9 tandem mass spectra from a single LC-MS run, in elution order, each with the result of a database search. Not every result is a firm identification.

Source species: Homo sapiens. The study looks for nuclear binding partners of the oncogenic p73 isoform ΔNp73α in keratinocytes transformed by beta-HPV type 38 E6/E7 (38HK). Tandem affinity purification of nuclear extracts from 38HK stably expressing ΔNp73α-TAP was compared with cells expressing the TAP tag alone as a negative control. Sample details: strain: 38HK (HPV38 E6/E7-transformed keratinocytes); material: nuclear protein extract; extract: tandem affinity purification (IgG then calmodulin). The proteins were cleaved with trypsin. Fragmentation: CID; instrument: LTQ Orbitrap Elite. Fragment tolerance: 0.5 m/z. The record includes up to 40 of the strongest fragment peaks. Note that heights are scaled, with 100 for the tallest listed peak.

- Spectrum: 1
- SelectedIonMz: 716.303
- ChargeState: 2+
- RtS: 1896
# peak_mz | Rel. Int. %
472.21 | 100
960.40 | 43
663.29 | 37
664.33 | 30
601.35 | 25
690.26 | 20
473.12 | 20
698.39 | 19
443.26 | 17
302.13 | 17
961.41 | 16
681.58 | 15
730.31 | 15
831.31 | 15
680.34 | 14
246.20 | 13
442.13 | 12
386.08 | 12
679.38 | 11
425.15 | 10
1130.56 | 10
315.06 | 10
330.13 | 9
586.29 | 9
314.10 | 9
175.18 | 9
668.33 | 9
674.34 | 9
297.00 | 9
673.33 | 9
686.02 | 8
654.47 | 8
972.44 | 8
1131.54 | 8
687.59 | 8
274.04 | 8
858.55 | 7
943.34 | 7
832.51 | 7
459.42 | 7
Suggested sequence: (+57.02)-DESANQEEPEAR - about even; else DE(+57.02)SANQEEPEAR - less likely; else D(+57.02)ESANQEEPEAR - less likely
Too few site-determining ions to place the modification firmly.
Matched peaks (best match): 175.18 y1; 246.20 y2; 274.04 a2; 302.13 b2; 442.13 b4-H2O; 472.21 y4; 473.12 y4 isotope; 601.35 y5; 674.34 a6; 730.31 y6; 831.31 b7; 832.51 b7 isotope; 858.55 y7; 943.34 b8-NH3; 960.40 b8; 961.41 b8 isotope; 972.44 y8; 1130.56 y10; 1131.54 y10 isotope

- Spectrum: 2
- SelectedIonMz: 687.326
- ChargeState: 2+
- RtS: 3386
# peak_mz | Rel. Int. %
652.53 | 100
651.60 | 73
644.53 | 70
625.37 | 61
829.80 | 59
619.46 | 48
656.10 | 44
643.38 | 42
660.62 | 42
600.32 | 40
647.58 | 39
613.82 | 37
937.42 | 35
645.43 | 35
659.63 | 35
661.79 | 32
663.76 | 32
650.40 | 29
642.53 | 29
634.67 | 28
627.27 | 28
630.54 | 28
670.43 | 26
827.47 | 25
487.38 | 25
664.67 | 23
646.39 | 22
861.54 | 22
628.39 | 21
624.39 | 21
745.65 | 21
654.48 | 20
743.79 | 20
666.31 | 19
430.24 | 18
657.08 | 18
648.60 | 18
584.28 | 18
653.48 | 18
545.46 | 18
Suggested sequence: unidentified

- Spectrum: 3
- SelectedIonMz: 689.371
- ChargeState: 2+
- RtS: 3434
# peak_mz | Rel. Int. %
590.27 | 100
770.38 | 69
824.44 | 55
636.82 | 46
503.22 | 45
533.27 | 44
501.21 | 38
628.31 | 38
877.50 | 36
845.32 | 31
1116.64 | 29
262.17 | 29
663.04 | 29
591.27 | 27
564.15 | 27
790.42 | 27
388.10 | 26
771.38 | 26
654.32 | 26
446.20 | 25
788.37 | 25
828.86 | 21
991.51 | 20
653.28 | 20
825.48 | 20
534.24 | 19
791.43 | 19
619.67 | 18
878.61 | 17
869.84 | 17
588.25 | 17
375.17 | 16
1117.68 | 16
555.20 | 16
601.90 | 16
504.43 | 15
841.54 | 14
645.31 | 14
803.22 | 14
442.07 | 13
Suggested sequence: (+57.02)-TSAALSTVGSAISR - more likely than not
Matched peaks: 262.17 y2; 375.17 y3; 388.10 b4; 446.20 y4; 501.21 b5; 533.27 y5; 534.24 y5 isotope; 588.25 b6; 590.27 y6; 591.27 y6 isotope; 770.38 b8-H2O; 771.38 b8-H2O isotope; 788.37 b8; 790.42 y8; 845.32 b9; 877.50 y9; 878.61 y9 isotope; 1116.64 b12; 1117.68 b12 isotope

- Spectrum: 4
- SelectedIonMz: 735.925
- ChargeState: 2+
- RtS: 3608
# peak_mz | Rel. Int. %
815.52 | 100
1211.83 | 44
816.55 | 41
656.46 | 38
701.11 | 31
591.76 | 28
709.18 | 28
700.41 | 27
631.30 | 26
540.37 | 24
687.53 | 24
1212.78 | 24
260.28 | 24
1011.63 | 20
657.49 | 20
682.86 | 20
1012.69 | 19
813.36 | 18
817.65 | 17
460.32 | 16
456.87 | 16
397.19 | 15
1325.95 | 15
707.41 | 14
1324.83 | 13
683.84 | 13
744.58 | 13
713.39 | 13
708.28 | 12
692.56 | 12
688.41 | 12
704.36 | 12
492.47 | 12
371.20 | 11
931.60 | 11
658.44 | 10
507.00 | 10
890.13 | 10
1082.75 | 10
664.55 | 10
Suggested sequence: (+57.02)-RNVIFQPVAELK - about even
Matched peaks: 260.28 y2; 371.20 y3-H2O; 456.87 b7^2+; 460.32 y4; 540.37 b4; 656.46 y6; 657.49 y6 isotope; 687.53 b5; 688.41 b5 isotope; 815.52 b6; 816.55 b6 isotope; 931.60 y8; 1011.63 b8; 1082.75 b9; 1211.83 b10; 1212.78 b10 isotope; 1324.83 b11

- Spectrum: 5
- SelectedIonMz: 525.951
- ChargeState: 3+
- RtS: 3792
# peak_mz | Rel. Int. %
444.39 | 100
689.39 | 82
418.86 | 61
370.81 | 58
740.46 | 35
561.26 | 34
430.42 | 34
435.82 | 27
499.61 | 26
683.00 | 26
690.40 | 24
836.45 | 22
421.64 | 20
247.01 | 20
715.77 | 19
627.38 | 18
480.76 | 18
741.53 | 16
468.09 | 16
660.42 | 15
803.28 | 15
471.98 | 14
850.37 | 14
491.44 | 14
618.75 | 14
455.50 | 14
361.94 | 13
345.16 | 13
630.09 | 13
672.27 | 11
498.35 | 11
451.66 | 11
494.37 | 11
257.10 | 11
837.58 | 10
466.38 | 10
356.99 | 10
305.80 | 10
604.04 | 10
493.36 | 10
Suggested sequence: (+57.02)-AKLEQLFQDEVAK - about even; else AK(+57.02)LEQLFQDEVAK - less likely
Too few site-determining ions to place the modification firmly.
Matched peaks (best match): 257.10 b2; 345.16 y6^2+; 361.94 b6-H2O^2+; 370.81 b6^2+; 418.86 y7^2+; 444.39 b7^2+; 561.26 y5; 604.04 y10^2+; 627.38 b5; 660.42 y11^2+; 689.39 y6; 690.40 y6 isotope; 740.46 b6; 741.53 b6 isotope; 836.45 y7; 837.58 y7 isotope

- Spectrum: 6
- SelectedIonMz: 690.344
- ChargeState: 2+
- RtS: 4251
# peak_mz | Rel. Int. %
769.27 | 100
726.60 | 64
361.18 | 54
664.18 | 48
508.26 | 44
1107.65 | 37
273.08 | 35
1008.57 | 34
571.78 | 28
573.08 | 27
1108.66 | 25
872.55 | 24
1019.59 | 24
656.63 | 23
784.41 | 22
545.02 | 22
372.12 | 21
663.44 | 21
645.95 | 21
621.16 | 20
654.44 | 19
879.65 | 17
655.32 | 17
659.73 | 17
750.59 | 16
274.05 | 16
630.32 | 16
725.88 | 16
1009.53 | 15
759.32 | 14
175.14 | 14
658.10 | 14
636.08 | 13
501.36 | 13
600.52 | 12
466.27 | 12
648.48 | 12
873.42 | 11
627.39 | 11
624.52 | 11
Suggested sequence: (+57.02)-SQVEEELFSVR - more likely than not
Matched peaks: 175.14 y1; 273.08 b2; 361.18 y3; 372.12 b3; 501.36 b4; 508.26 y4; 630.32 b5; 750.59 y6; 759.32 b6; 872.55 b7; 873.42 b7 isotope; 879.65 y7; 1008.57 y8; 1009.53 y8 isotope; 1019.59 b8; 1107.65 y9; 1108.66 y9 isotope

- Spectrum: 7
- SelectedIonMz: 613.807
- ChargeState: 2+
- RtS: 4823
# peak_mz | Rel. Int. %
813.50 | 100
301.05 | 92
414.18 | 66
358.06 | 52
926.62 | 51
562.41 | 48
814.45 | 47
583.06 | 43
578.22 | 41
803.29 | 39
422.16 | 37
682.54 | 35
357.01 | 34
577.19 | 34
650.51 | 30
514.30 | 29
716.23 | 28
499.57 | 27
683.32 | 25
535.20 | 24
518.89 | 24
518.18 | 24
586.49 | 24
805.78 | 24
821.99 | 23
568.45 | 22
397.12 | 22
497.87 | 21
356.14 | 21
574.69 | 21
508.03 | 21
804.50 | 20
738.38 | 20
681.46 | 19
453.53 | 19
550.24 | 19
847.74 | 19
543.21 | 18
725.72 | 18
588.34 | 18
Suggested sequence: (+57.02)-DQIYDIFQK - about even; else D(+57.02)QIYDIFQK - less likely
Too few site-determining ions to place the modification firmly.
Matched peaks (best match): 301.05 b2; 397.12 b3-NH3; 414.18 b3; 422.16 y3; 518.18 y4-NH3; 535.20 y4; 577.19 b4; 650.51 y5; 813.50 y6; 814.45 y6 isotope; 926.62 y7

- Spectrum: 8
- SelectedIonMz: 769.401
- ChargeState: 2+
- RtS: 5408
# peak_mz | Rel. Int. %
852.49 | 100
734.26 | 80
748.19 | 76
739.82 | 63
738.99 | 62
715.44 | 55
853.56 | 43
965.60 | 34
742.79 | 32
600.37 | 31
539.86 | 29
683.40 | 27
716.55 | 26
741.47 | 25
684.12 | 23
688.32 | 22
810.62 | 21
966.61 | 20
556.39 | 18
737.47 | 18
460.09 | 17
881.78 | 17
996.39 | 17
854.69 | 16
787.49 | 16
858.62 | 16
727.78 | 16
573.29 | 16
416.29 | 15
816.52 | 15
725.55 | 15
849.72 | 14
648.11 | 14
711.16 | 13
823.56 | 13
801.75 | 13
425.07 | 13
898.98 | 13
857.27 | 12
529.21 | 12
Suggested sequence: (+43.01)-EATDLLHDALQIR - highly likely
Bond coverage: 8 of 12 | Residues the ladder does not order: T3-D4, A9-L10, Q11-R13
Matched peaks: 416.29 y3; 460.09 b4; 539.86 y9^2+; 573.29 b5; 600.37 y5; 648.11 y11^2+; 683.40 y12^2+; 715.44 y6; 716.55 y6 isotope; 823.56 b7; 852.49 y7; 853.56 y7 isotope; 965.60 y8; 966.61 y8 isotope

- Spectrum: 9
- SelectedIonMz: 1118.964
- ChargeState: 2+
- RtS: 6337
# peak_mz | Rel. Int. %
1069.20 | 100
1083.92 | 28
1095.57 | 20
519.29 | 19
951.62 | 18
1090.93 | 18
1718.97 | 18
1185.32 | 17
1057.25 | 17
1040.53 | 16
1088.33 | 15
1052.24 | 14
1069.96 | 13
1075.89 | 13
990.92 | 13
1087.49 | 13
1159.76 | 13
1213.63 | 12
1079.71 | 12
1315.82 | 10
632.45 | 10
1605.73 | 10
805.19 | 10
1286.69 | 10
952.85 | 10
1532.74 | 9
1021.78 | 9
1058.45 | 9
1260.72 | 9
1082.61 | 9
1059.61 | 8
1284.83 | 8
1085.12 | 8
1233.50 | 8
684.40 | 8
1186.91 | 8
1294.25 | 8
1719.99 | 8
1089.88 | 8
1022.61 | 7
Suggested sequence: (+43.01)-GGPGGGPDEWADFGFDLPDC(+57.02)K - about even
Matched peaks: 519.29 y4; 632.45 y5; 951.62 y8; 1040.53 y19^2+; 1069.20 y20^2+; 1213.63 y10; 1284.83 y11; 1286.69 b13; 1605.73 b16; 1718.97 b17; 1719.99 b17 isotope